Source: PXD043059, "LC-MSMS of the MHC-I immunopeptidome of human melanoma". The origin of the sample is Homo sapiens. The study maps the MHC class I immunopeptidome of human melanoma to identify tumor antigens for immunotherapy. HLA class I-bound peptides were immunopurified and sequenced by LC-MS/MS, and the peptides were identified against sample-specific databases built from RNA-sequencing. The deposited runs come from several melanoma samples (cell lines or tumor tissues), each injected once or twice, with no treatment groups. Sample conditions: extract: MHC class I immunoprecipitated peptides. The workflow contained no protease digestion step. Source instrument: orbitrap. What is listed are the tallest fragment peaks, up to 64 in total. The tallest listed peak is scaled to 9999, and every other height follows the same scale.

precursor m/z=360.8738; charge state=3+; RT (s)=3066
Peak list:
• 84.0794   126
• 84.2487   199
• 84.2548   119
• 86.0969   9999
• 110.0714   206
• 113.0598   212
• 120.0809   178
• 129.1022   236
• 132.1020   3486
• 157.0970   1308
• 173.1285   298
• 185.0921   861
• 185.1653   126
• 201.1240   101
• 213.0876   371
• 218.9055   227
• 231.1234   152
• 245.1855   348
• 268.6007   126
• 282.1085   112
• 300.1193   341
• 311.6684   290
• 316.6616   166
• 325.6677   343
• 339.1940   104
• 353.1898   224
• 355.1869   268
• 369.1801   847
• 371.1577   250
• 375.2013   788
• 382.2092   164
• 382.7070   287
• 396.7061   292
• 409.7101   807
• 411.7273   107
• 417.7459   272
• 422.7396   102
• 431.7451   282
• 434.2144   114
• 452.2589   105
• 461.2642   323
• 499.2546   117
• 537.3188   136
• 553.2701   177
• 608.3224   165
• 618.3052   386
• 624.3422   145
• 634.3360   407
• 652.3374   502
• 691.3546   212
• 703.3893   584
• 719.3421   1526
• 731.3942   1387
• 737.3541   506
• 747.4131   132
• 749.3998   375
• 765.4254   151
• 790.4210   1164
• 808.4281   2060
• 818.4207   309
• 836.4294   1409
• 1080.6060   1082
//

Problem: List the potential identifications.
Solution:
#1 SPDAKHTVIL, 0.99

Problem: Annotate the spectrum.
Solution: 132.1020 -> y1+, 245.1855 -> y2+, 185.0921 -> b2+, 300.1193 -> b3+, 371.1577 -> b4+, 499.2546 -> b5+, 737.3541 -> b7+, 369.1801 -> b7++, 836.4294 -> b8+, 282.1085 -> b3-H2O+, 618.3052 -> b6-H2O+, 719.3421 -> b7-H2O+, 818.4207 -> b8-H2O+, 409.7101 -> b8-H2O++, 157.0970 -> a2+, 808.4281 -> a8+, 1080.6060 -> p+, 173.1285 -> int TV-CO, 201.1240 -> int TV, 213.0876 -> int PD, 84.0794 -> imm. K-NH3, 86.0969 -> imm. L/I, 110.0714 -> imm. H